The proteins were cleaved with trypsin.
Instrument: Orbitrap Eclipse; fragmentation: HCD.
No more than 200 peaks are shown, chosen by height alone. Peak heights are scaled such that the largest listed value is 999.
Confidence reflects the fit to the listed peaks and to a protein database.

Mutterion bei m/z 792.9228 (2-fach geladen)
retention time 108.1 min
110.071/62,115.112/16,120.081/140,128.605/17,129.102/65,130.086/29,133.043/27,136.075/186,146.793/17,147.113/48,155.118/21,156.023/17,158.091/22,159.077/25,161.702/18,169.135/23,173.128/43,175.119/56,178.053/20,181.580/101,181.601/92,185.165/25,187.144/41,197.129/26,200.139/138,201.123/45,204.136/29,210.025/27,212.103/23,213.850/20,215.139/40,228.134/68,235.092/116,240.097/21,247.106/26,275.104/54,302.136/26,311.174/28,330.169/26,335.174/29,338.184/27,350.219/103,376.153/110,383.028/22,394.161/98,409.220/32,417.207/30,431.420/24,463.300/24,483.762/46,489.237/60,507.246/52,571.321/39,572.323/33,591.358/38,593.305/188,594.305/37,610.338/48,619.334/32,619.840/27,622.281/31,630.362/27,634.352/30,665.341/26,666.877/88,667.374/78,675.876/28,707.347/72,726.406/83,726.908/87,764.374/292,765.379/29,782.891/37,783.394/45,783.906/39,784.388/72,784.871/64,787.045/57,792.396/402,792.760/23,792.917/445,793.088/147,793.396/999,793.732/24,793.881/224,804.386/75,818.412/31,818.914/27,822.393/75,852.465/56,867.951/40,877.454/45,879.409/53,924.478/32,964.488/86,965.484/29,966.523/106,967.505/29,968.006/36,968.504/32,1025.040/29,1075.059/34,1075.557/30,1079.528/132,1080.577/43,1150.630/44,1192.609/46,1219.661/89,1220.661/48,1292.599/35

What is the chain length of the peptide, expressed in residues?
A total of 14 residues.

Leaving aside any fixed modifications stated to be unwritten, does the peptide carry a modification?
The answer is no.

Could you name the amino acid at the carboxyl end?
The residue is aspartate (D).

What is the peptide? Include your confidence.
VIHLQFNNIASITD (secure)

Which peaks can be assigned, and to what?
[(235.092, "y2"), (619.334, "y6"), (350.219, "b3"), (463.300, "b4"), (591.358, "b5"), (852.465, "b7"), (966.523, "b8"), (483.762, "b8(2+)"), (1150.630, "b10"), (675.876, "b12(2+)"), (726.406, "b13(2+)"), (330.169, "y3-H2O"), (1219.661, "b11-H2O"), (610.338, "b11-H2O(2+)"), (666.877, "b12-H2O(2+)"), (185.165, "a2"), (783.906, "precursor-H2O(2+)"), (792.917, "precursor(2+)"), (110.071, "H immonium"), (120.081, "F immonium"), (667.374, "b12-H2O(2+) M+1"), (726.908, "b13(2+) M+1"), (1220.661, "b11-H2O M+1")]